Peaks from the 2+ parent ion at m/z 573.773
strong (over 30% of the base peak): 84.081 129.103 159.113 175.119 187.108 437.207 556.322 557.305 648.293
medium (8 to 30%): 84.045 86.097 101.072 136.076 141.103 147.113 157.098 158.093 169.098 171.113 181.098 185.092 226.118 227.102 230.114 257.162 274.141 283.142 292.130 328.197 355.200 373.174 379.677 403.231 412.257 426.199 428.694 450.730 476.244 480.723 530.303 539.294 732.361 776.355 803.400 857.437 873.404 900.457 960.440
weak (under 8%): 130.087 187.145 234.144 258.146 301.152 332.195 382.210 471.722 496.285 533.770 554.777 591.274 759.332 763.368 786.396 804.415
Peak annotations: y8++ at 437.21 | y1 at 175.12 | a2 at 159.11 | b2 at 187.11 | y6 at 648.29 | y8 at 873.40 | y9++ at 480.72 | y4 at 476.24 | internal-PQ at 226.12 | y9 at 960.44 | Imm-Q at 101.07 | y7 at 776.36 | internal-SP at 185.09 | y8-NH3++ at 428.69 | b2-H2O at 169.10 | internal-SP-CO at 157.10 | Imm-Q-NH3 at 84.05 | b3 at 274.14 | y1-NH3 at 158.09 | internal-PQG at 283.14 | y7-H2O++ at 379.68 | y5 at 591.27 | y9-H2O++ at 471.72 | y7-NH3 at 759.33
Peptide candidates:
* SVSPQGN[+0.9840]SVDR [99%]
Molecular formula: C45H75N15O20; Calculated monoisotopic mass: 1145.5313 Da; Matched intensity: 48%; Bonds covered: 7 of 10; From protein: Neutrophil cytosol factor 4 (NCF4, Q15080); Species: Homo sapiens; Stretches of unproven order: S1-V2, S8-D10

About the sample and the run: The sample is from Homo sapiens. Experimental condition: material: erythroid cells differentiated from umbilical cord blood; fraction: SCX fraction 1; method: label-free, Q Exactive. Proteins were subjected to digestion with trypsin. Fragmentation = HCD.